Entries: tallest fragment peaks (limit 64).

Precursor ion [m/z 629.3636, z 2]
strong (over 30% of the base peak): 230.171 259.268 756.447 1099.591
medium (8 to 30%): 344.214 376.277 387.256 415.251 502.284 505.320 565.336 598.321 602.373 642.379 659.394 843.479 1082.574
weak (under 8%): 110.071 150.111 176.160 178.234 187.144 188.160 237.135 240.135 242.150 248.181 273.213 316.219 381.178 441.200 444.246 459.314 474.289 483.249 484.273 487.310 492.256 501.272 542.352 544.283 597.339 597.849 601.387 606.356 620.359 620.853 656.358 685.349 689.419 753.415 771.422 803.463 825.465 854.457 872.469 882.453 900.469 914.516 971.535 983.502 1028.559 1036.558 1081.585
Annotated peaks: y1 +K[+229.1629] at 376.277; y2 +E at 505.320; y3 +P at 602.373; y4 +G at 659.394; y5 +P at 756.447; y6 +S at 843.479; y7 +A at 914.516; b1 +[+229.1629]-N at 344.214; b2 +A at 415.251; b3 +S at 502.284; b5 +PG at 656.358; b6 +P at 753.415; b7 +E at 882.453; y2-H2O at 487.310; y6-H2O at 825.465; b3-H2O at 484.273; a1 at 316.219; a2 at 387.256; a3 at 474.289; a7 at 854.457; parent-H2O 2+ at 620.359; parent-NH3 2+ at 620.853; internal-PGPE at 381.178; whole tag at 230.171
Ranked matches: {"[+229.1629]-NASPGPEK[+229.1629]": "99%"}
PTMs: a TMT 6/10/11-plex tag on the N-terminus and a TMT 6/10/11-plex tag on K8
Formula: C49[13C]8H94N12[15N]2O17
Bonds covered: 7 of 7
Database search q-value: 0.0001
Source protein: Uncharacterized protein YhcC (yhcC, P54587)
Protein positions: 24-31
Precursor neutral mass: 1256.713 Da
Order not shown by the fragments: none

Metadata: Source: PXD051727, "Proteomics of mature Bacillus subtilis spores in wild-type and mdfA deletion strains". Organism of origin: Bacillus subtilis PY79. The sample: strain: PY79; material: mature spores; extract: high pH reversed-phase peptide fraction; fraction: 3. enzyme=trypsin. Source instrument: Orbitrap Fusion.